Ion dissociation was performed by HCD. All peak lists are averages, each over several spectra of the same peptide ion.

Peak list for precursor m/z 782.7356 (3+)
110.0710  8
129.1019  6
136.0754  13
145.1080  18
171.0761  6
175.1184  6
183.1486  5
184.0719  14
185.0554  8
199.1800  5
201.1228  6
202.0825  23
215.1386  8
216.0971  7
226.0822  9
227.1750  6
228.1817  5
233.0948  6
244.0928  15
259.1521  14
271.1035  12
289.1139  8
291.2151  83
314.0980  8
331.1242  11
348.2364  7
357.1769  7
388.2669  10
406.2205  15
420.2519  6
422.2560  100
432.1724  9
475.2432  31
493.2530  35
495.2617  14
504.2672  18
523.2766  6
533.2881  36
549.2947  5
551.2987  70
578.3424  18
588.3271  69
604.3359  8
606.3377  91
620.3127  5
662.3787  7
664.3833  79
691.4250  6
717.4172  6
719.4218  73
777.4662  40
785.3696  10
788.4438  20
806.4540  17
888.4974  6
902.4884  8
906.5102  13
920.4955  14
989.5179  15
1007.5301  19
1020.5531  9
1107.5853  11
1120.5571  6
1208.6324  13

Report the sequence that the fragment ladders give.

The precursor ion at m/z 782.7356 carries charge 3+, so its neutral mass is 2345.185 Da.

y series, C-terminal end first, starting from the mass of water plus a proton (19.018):
y1 291.2151: +272.1973 = K(+144.10)
y2 422.2560: +131.0409 = M
y3 551.2987: +129.0427 = E
y4 664.3833: +113.0846 = L/I
y5 777.4662: +113.0829 = L/I
y6 906.5102: +129.0440 = E
y7 1020.5531: +114.0429 = N
y8 1107.5853: +87.0322 = S
y9 1208.6324: +101.0471 = T
End of the y ladder to MH+: 1137.56 = a stretch that the mass alone does not identify

Series: b; read from: N-terminus; start: a proton (1.007):
b1 259.1521: +258.1448 = N with the terminal +144.10
b2 406.2205: +147.0684 = F
b3 493.2530: +87.0325 = S
b4 606.3377: +113.0847 = L/I
b5 719.4218: +113.0841 = L/I
b6 806.4540: +87.0322 = S
b7 920.4955: +114.0415 = N
b8 1007.5301: +87.0346 = S

Joining the ladders at b 1007.5301 and y 1208.6324: 131.04 = M

The spectrum is assigned to (itraq4)-NFSLISNSMTSNELLEMK(itraq4), calculated mass 2345.185 Da. The ladders do not distinguish L from I.

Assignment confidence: high
Annotated peaks: 422.2560 y2, 606.3377 b4, 291.2151 y1, 664.3833 y4, 719.4218 b5, 551.2987 y3, 588.3271 b4-H2O, 777.4662 y5, 533.2881 y3-H2O, 493.2530 b3, 475.2432 b3-H2O, 202.0825 SN internal, 788.4438 b6-H2O, 1007.5301 b8, 578.3424 a4, 145.1080 cleaved tag, 806.4540 b6, 406.2205 b2, 244.0928 NE internal, 989.5179 b8-H2O, 920.4955 b7, 259.1521 b1, 184.0719 SN-H2O internal, 906.5102 y6, 1208.6324 y9, 271.1035 SNS-H2O internal, 1107.5853 y8, 331.1242 SNE internal, 1020.5531 y7, 432.1724 TSNE internal, 226.0822 NE-H2O internal, 902.4884 b7-H2O, 289.1139 SNS internal, 216.0971 NE-CO internal, 357.1769 NEL internal, 691.4250 a5, 888.4974 y6-H2O, 233.0948 MT internal, 201.1228 SL internal, 227.1750 LI internal, 1120.5571 b9-H2O, 199.1800 LI-CO internal